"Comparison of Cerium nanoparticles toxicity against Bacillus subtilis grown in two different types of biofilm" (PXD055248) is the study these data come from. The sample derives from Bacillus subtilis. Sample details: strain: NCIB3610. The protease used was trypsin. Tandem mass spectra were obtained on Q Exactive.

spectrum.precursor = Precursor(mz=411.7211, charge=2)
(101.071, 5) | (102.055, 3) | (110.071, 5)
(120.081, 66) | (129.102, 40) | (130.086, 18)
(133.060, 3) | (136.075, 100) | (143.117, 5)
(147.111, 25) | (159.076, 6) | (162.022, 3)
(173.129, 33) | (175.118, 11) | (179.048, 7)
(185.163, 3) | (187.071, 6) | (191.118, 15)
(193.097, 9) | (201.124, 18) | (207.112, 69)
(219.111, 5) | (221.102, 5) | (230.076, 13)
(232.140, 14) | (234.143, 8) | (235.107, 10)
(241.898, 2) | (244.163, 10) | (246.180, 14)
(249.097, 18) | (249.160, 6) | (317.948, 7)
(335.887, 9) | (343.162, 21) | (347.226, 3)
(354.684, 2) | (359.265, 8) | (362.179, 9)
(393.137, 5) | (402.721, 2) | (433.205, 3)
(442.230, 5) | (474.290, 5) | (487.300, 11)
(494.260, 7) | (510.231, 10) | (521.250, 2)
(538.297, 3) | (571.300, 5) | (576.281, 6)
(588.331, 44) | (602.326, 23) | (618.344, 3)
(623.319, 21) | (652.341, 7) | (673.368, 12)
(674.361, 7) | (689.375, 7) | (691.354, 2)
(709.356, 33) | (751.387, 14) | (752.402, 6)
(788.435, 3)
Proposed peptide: AYNDIVK (prob. 99%)
Calculated mass: 821.4283 Da
Error: -0.8 ppm
Share of listed intensity explained: 45%
Cleavages seen: 6 of 6
Observed mass: 821.428 Da
Annotation:
147.111 y1
246.180 y2
359.265 y3
474.290 y4
588.331 y5
751.387 y6
235.107 b2
129.102 y1-H2O
130.086 y1-NH3
571.300 y5-NH3
207.112 a2
343.162 internal-NDI
393.137 internal-YND
442.230 internal-NDIV
136.075 imm. Y